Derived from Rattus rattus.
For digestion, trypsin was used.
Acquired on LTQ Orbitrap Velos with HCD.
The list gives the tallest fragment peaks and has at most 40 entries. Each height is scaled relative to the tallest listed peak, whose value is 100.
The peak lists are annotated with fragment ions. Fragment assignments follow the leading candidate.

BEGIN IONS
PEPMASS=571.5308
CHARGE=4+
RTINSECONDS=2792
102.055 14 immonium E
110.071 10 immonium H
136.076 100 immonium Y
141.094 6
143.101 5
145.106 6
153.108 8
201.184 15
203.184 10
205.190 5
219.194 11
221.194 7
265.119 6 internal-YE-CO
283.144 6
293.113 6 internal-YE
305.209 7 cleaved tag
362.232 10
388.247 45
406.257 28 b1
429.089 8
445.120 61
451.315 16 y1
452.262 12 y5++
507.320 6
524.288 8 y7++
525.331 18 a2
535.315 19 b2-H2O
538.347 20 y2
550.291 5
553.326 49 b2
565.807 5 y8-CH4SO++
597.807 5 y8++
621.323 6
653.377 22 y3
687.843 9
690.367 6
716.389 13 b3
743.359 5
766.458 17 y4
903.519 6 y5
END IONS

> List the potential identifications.
(+304.21)-TFYEDEM(+15.99)GSHLDSK(+304.21) [99%]

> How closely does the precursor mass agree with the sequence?
Expected m/z 571.5319; deviation -2.0 ppm.

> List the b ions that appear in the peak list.
b1, b2 and b3.

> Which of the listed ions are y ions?
y1, y2, y3, y4, y5, y7 and y8.

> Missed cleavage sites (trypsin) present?
No, none.